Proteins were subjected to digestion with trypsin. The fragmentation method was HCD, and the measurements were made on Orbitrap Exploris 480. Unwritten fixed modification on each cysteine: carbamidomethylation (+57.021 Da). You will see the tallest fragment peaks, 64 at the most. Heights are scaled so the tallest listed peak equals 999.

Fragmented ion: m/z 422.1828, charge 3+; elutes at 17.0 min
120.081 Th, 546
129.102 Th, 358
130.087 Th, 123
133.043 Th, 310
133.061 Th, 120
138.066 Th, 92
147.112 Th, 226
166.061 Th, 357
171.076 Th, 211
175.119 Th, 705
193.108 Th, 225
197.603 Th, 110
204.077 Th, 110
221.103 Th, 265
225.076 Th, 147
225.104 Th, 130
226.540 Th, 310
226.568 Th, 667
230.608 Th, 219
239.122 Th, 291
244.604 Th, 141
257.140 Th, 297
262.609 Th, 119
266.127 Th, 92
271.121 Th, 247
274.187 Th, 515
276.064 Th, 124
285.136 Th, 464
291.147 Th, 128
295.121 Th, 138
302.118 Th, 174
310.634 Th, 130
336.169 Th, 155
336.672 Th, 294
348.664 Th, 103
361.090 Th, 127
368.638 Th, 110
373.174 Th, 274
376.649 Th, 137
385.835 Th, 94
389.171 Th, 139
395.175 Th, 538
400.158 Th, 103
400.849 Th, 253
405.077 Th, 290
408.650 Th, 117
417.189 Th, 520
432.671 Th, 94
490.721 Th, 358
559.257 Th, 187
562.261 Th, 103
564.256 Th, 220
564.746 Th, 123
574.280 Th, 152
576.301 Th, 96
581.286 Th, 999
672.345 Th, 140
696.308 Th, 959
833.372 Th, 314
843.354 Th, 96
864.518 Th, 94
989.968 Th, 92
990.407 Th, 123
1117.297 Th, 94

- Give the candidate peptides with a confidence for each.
  M(ox)HFHDCFVR (almost certain, 99%)

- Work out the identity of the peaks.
  y4+ 581.286 | y5+ 696.308 | y1+ 175.119 | F immonium 120.081 | y6++ 417.189 | y2+ 274.187 | y7++ 490.721 | y6+ 833.372 | C(cam) immonium 133.043 | y8+++ 373.174 | b2-CH4SO+ 221.103 | precursor-CH4SO+++ 400.849 | y4-NH3+ 564.256 | y8++ 559.257 | y4++ 291.147 | y5++ 348.664